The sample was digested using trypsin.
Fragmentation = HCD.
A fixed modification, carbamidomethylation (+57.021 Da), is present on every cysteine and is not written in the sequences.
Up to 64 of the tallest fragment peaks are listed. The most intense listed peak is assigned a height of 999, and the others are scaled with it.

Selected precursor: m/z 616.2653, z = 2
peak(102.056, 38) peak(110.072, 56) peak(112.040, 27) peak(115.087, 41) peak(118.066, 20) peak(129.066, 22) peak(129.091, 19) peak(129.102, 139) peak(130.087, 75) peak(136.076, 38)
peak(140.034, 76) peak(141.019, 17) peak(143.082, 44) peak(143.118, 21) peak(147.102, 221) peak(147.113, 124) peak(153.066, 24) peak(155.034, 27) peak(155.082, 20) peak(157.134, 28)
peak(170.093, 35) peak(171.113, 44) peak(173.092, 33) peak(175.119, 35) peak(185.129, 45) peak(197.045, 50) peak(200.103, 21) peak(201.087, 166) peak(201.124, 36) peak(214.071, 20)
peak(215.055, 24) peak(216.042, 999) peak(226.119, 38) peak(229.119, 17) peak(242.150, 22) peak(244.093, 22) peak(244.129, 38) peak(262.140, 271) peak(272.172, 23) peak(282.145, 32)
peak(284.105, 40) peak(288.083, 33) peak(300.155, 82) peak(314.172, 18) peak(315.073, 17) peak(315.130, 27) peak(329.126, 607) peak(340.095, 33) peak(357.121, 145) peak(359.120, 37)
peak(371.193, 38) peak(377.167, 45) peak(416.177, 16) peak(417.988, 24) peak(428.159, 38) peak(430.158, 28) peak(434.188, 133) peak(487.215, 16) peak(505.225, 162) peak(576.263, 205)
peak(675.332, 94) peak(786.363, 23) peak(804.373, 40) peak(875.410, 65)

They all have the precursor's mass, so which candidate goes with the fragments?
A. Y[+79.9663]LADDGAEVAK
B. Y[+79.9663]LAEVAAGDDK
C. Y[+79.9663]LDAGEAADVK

Answer: B (Y[+79.9663]LAEVAAGDDK). The b and y ions that match come to 5 for A, 11 for B and 3 for C.

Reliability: very high
Peak annotations:
- 147.113: y1
- 262.140: y2
- 377.167: y3
- 434.188: y4
- 505.225: y5
- 576.263: y6
- 675.332: y7
- 804.373: y8
- 875.410: y9
- 357.121: b2
- 428.159: b3
- 129.102: y1-H2O
- 130.087: y1-NH3
- 244.129: y2-H2O
- 416.177: y4-H2O
- 487.215: y5-H2O
- 786.363: y8-H2O
- 216.042: a1
- 329.126: a2
- 115.087: int AA-CO
- 129.066: int AG
- 143.082: int AA
- 143.118: int VA-CO
- 157.134: int LA-CO
- 171.113: int VA
- 173.092: int AE-CO
- 185.129: int LA
- 200.103: int AAG
- 201.087: int AE
- 201.124: int EV-CO
- 229.119: int EV
- 242.150: int VAA
- 244.093: int AGD
- 282.145: int AEV-H2O
- 288.083: int GDD
- 300.155: int AEV
- 314.172: int LAE
- 315.130: int AAGD
- 359.120: int AGDD
- 371.193: int AEVA
- 102.056: immonium E
- 136.076: immonium Y